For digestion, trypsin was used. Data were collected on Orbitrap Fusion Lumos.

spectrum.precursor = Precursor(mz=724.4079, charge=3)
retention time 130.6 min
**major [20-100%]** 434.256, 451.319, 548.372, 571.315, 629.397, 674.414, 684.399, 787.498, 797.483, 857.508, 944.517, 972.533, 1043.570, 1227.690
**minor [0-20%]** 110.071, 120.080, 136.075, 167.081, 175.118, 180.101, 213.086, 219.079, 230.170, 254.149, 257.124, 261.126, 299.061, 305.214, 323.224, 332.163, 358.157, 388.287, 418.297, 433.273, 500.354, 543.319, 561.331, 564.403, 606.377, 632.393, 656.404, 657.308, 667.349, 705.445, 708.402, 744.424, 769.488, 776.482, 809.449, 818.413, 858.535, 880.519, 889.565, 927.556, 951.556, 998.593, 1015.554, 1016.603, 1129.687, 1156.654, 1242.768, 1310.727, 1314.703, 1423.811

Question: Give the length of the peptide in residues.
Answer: 16 amino acid residues.

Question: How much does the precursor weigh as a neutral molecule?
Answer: 2170.202 Da, from (m/z − 1.00728) × 3.

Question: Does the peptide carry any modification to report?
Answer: Modified: yes (a TMTpro tag on the N-terminus and oxidation on M5).

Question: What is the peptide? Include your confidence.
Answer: (tmtpro)-EHLLM(ox)ALADLDELLVR
Reliability: 0.99
Close rivals: nothing close

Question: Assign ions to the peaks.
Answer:
- 110.07: Imm-H
- 175.12: y1+
- 219.08: internal M(ox)A
- 261.13: internal LM(ox)
- 305.21: intact tag
- 332.16: internal LM(ox)A
- 358.16: internal LDE
- 434.26: b1+
- 500.35: y4+
- 543.32: a2+
- 571.32: b2+
- 629.40: y5+
- 656.40: a3+
- 684.40: b3+
- 744.42: y6+
- 769.49: a4+
- 797.48: b4+
- 857.51: y7+
- 880.52: b5-CH4SO+
- 944.52: b5+
- 951.56: b6-CH4SO+
- 972.53: y8+
- 1015.55: b6+
- 1043.57: y9+
- 1156.65: y10+
- 1227.69: y11+
- 1310.73: y12-CH4SO+
- 1314.70: b9+
- 1423.81: y13-CH4SO+